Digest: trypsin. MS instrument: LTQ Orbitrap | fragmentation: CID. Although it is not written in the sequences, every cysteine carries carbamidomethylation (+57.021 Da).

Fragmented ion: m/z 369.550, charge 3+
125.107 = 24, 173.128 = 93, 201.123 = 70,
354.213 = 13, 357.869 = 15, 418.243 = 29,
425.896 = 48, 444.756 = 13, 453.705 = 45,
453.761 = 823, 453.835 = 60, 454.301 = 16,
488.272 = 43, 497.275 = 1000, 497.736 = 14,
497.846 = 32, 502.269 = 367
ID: LSAQFGSLRK (fairly confident)
Formula: C49H83N15O14
Theoretical neutral mass: 1105.6244 Da
Backbone bonds with an ion: 4 of 9
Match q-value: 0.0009
Precursor neutral mass: 1105.628 Da
Order taken from the database: F5-K10
What each peak is: 173.13 a2, 201.12 b2, 354.21 y6(2+), 418.24 y7(2+), 444.76 y8-H2O(2+), 453.76 y8(2+), 488.27 y9-H2O(2+), 497.28 y9(2+)